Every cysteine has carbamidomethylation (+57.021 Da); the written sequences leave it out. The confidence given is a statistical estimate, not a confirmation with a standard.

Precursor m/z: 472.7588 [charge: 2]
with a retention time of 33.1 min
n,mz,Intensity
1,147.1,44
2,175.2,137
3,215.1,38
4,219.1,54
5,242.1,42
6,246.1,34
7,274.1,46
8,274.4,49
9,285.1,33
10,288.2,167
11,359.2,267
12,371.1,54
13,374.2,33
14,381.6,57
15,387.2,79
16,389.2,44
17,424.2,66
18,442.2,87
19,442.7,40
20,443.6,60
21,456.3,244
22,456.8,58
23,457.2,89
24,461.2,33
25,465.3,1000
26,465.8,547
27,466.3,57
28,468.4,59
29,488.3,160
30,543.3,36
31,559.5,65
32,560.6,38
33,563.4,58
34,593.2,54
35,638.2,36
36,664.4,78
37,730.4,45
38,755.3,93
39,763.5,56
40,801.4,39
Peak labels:
175.2  y1
288.2  y2
359.2  y3
488.3  y4
285.1  b4
Interpretation: AAAATAEALR, fair, 70% or EQQAVTIR, speculative, 30%
Observed mass: 943.503 Da

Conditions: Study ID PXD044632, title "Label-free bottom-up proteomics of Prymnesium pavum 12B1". In terms of species, the sample is from Prymnesium parvum. The protease here was trypsin. The measurements used Orbitrap Fusion as the mass spectrometer and CID for fragmentation. The fragment scans are low resolution (about ±0.5 m/z).